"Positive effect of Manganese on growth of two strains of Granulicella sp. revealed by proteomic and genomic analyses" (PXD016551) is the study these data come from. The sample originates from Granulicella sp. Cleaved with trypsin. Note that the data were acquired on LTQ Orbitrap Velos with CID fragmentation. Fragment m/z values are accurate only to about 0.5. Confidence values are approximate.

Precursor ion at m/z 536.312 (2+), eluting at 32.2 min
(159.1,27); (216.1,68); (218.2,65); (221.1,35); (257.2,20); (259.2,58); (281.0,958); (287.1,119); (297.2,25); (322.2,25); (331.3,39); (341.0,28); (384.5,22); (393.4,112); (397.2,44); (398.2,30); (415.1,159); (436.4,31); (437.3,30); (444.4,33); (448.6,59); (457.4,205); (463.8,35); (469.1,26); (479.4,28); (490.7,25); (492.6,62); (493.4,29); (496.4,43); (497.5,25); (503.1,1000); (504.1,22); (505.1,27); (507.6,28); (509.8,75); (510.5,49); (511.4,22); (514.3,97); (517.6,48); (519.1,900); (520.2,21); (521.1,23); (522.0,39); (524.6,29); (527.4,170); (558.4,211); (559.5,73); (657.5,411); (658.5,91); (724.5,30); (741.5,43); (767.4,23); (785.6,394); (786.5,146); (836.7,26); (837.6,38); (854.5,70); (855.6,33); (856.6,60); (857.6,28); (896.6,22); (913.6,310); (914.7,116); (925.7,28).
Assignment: SAGAQVNLIAK - 99%
Modifications: none; Backbone bonds with an ion: 9 of 10; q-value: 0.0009; Protein: Large ribosomal subunit protein uL2 (rplB, A0A7W7ZAC1); Observed mass: 1070.609 Da
Fragment matches: 218.2 y2 +AK; 331.3 y3 +I; 444.4 y4 +L; 558.4 y5 +N; 657.5 y6 +V; 785.6 y7 +Q; 393.4 y7^2; 856.6 y8 +A; 913.6 y9 +G; 457.4 y9^2; 159.1 b2 +SA; 216.1 b3 +G; 287.1 b4 +A; 415.1 b5 +Q; 514.3 b6 +V; 741.5 b8 +NL; 854.5 b9 +I; 925.7 b10 +A; 896.6 y9-17; 397.2 b5-18; 724.5 b8-17; 837.6 b9-17; 259.2 a4; 527.4 prec-18^2; 559.5 y5 iso1; 658.5 y6 iso1; 786.5 y7 iso1; 855.6 b9 iso1; 857.6 y8 iso1; 914.7 y9 iso1